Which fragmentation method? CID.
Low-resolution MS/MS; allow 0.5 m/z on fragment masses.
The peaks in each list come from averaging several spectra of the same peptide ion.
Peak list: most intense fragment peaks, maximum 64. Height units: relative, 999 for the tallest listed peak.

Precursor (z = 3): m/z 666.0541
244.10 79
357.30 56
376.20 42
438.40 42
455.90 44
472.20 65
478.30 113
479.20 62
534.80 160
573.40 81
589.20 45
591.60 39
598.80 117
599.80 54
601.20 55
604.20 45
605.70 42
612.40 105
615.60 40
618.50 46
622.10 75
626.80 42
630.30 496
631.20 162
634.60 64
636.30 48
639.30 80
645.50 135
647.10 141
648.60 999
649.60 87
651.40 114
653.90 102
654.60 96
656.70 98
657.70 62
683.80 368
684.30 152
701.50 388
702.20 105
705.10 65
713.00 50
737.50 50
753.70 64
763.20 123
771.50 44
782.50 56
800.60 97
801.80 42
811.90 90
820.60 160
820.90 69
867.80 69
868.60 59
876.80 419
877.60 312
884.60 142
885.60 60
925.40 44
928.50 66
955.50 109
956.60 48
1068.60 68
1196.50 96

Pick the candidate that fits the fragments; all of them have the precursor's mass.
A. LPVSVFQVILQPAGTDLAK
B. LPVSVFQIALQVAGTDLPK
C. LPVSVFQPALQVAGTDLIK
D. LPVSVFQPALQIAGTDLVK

Selected: B, LPVSVFQIALQVAGTDLPK. The b and y ions that match come to 3 for A, 13 for B, 4 for C and 3 for D.

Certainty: 0.99
Annotated peaks:
244.10	y2
357.30	y3
472.20	y4
478.30	b9^2 or b5-H2O
534.80	b10^2
573.40	y5
598.80	b11^2
612.40	y6-H2O
630.30	y6
631.20	y6+i
639.30	b12-H2O^2
648.60	b12^2
683.80	b13^2
701.50	y7
763.20	b15^2
771.50	b7
782.50	y8-H2O
800.60	y8 or y15^2
820.60	b16^2
876.80	b17^2
884.60	b8
885.60	b8+i
928.50	y9
955.50	b9
956.60	b9+i
1068.60	b10
1196.50	b11